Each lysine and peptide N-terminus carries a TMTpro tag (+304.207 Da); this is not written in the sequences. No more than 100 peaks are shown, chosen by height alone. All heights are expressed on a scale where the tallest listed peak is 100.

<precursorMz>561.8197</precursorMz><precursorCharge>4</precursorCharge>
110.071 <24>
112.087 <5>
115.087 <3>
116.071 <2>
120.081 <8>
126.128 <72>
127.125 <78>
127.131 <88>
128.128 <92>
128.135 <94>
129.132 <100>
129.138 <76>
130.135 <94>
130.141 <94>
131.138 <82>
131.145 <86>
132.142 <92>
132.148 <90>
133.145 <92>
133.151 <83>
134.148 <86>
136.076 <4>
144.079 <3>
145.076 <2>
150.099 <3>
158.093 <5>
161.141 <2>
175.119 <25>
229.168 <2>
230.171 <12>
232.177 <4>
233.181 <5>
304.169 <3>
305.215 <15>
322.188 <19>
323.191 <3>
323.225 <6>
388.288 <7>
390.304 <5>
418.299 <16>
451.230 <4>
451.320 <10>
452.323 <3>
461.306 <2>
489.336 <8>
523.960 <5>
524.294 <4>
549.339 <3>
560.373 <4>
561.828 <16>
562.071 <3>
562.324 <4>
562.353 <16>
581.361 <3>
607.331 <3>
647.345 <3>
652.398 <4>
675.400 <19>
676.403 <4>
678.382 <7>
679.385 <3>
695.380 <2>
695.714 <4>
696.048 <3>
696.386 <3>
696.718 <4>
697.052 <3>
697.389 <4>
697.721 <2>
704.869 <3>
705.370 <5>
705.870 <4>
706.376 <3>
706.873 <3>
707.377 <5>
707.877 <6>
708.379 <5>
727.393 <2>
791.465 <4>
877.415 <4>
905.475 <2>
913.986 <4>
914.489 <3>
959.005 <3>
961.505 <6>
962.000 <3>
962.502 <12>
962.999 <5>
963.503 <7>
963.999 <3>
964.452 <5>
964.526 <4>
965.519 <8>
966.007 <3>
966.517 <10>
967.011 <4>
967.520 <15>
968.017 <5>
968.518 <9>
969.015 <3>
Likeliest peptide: LAADVGKSGTEREFR
Match confidence: 99%
PTMs: only the fixed ones | Elemental formula: C85[13C]14H164N24[15N]4O30 | Calculated monoisotopic mass: 2243.2519 Da | Precursor mass error: -1.0 ppm | Intensity explained: 83% | Taxon: Homo sapiens
Marked peaks:
* 112.087 = R-NH3 immonium
* 120.081 = F immonium
* 126.128 = reporter
* 127.125 = reporter
* 127.131 = reporter
* 128.128 = reporter
* 128.135 = reporter
* 129.132 = reporter
* 129.138 = reporter
* 130.135 = reporter
* 130.141 = reporter
* 131.138 = reporter
* 131.145 = reporter
* 132.142 = reporter
* 132.148 = reporter
* 133.145 = reporter
* 133.151 = reporter
* 134.148 = reporter
* 158.093 = y1-NH3
* 175.119 = y1
* 304.169 = y4^2
* 305.215 = intact tag
* 322.188 = y2
* 323.191 = y2 M+1
* 390.304 = a1
* 418.299 = b1
* 451.230 = y3
* 489.336 = b2
* 523.960 = y11^3
* 524.294 = y11^3 M+1
* 607.331 = y4
* 675.400 = b4
* 676.403 = b4 M+1
* 727.393 = y10-NH3^2
* 877.415 = y7-NH3
* 905.475 = y14-NH3^2
* 913.986 = y14^2
* 914.489 = y14^2 M+1
* 964.452 = y8-NH3

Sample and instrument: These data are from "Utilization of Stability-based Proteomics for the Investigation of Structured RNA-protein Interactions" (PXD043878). The sample comes from Homo sapiens. Sample conditions: strain: LNCaP; material: nuclear lysate. The proteins underwent trypsin digestion. Instrument = Orbitrap Exploris 480; fragmentation = HCD.